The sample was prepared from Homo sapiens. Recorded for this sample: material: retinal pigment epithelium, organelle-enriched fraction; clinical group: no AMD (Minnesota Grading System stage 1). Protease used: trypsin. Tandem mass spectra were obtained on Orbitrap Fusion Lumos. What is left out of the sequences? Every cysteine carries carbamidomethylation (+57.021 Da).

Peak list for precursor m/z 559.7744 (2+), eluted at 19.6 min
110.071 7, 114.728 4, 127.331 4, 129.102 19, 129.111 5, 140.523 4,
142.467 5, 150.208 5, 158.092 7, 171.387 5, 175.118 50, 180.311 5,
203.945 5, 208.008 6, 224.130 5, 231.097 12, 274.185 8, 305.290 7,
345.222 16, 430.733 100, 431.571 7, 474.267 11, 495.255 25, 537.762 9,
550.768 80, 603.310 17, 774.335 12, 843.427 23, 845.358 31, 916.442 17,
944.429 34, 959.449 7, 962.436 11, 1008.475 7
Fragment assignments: y1 at 175.118, y2 at 274.185, y3 at 345.222, y4 at 474.267, y5 at 603.310, y7^2 at 430.733, y8^2 at 495.255, b6 at 774.335, b7 at 845.358, b8 at 944.429, y1-NH3 at 158.092, y7-NH3 at 843.427, a2 at 231.097, a8 at 916.442, precursor-H2O^2 at 550.768
Assignment: EETREEAVR (prob. 99%)
PTMs: none; Elemental formula: C44H75N15O19; Monoisotopic mass: 1117.5364 Da; Intensity explained: 78%; Cleavages seen: 7 of 8; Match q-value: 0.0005; Measured neutral mass: 1117.534 Da